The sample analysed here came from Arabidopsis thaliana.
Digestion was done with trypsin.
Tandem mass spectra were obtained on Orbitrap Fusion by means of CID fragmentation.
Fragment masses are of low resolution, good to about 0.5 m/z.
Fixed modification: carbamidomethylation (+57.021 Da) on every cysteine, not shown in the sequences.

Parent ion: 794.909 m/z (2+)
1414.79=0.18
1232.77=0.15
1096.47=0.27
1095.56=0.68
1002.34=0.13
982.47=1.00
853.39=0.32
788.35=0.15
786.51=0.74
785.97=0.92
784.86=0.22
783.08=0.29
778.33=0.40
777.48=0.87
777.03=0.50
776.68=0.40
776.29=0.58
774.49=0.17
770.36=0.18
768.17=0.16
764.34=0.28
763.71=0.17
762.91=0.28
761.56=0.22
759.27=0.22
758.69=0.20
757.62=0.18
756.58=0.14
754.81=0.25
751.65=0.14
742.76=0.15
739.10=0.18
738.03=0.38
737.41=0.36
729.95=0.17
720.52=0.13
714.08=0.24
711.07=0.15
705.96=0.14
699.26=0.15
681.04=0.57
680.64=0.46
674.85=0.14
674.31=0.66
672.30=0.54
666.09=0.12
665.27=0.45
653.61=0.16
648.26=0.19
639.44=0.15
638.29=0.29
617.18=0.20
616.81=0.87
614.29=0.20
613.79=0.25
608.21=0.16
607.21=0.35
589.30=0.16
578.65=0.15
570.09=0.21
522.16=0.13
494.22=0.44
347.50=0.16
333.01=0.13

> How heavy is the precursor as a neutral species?
1587.803 Da, obtained as 2 × (m/z − 1.00728).

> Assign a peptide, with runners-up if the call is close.
LKDHIENTSGFATR (confidence 99%)

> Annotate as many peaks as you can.
  638.29 y6
  853.39 y8
  982.47 y9
  1095.56 y10
  616.81 y11^2+
  674.31 y12^2+
  607.21 b5
  1414.79 b13
  589.30 b5-H2O
  494.22 y4 or b4
  785.97 prec-H2O^2+
  608.21 b5 13C
  639.44 y6 13C
  1096.47 y10 13C

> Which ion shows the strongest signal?
m/z 982.47, ion y9, the last 9 residues (ENTSGFATR), charge 1+.